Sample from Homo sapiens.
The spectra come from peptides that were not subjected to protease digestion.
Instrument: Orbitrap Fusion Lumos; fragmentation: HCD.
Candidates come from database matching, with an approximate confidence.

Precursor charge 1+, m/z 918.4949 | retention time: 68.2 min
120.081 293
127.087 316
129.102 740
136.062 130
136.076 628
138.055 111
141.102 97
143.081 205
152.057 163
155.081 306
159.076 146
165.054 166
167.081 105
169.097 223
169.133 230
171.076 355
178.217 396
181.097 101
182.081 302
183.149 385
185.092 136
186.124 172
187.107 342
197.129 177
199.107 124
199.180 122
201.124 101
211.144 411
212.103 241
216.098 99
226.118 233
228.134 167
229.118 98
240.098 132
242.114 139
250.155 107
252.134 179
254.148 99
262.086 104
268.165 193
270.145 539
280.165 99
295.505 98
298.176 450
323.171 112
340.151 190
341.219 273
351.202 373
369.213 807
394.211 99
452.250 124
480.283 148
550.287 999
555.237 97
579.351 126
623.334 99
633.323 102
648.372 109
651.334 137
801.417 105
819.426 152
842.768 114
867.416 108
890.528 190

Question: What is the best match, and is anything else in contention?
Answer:
* VPATPLSAY, 99%

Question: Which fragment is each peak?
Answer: 182.081 y1, 340.151 y3, 550.287 y5, 651.334 y6, 819.426 y8, 197.129 b2, 268.165 b3, 369.213 b4, 579.351 b6, 633.323 y6-H2O, 801.417 y8-H2O, 351.202 b4-H2O, 648.372 b7-H2O, 169.133 a2, 341.219 a4, 252.134 internal-PAT-H2O, 270.145 internal-PAT, 280.165 internal-PLS-H2O, 298.176 internal-PLS, 480.283 internal-PATPL, 136.076 imm. Y